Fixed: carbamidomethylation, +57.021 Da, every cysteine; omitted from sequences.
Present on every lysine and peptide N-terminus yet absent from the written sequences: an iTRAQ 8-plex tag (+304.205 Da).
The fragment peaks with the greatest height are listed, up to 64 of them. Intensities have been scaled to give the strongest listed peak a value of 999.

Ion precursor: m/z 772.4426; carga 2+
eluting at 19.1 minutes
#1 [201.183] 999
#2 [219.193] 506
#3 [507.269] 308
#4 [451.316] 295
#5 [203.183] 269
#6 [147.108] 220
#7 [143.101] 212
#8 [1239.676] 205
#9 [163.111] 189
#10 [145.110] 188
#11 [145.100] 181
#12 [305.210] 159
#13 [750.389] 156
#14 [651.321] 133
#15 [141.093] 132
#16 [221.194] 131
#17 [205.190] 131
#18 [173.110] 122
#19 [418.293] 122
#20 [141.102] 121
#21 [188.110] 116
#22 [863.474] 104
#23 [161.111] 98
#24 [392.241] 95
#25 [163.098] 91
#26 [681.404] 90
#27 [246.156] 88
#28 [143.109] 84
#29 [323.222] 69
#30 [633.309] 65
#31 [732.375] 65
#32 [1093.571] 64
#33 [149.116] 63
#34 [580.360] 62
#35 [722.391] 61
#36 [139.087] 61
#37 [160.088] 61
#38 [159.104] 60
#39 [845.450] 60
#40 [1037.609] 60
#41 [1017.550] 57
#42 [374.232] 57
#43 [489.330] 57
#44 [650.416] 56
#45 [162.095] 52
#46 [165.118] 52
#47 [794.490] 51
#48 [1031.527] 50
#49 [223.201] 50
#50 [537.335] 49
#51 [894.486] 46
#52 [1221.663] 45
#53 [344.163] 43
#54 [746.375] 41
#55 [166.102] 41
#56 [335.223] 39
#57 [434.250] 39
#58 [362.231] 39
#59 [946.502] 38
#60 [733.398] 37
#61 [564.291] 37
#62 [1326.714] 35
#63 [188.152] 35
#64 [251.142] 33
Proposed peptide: SDGSVLTEK (very strong, 99%)
Molecular formula: C52[13C]14H114N16[15N]2O23 | Cleavages seen: 8 of 8 | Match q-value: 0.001 | Protein match: Phosphoglycerate mutase (MAE_05990, B0JPB0) | Location: 21-29 | Residues the ladder does not order: none
Fragment assignments: 305.210 (whole tag), 392.241 (b1), 451.316 (y1), 507.269 (b2), 564.291 (b3), 580.360 (y2), 633.309 (b4-18), 651.321 (b4), 681.404 (y3), 722.391 (a5), 732.375 (b5-18), 750.389 (b5), 794.490 (y4), 863.474 (b6), 946.502 (b7-18), 1037.609 (y7), 1093.571 (b8)

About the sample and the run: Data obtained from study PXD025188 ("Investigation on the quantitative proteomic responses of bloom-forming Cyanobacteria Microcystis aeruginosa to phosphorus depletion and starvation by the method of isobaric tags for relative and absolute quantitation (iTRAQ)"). The sample was obtained from Microcystis aeruginosa. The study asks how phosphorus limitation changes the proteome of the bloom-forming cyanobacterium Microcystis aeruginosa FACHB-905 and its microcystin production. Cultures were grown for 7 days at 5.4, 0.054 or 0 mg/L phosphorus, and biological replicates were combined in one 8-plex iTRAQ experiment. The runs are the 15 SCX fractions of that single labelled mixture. Recorded for this sample: strain: FACHB-905; material: cells; medium: BG-11 with varied phosphorus; time: 7 days; mixed conditions: phosphorus 5.4 mg/L (2 replicates), 0.054 mg/L (3 replicates), 0 mg/L (3 replicates); fraction: SCX fraction 7. Proteolytic enzyme: trypsin. Instrument and fragmentation method: Q Exactive HF, HCD.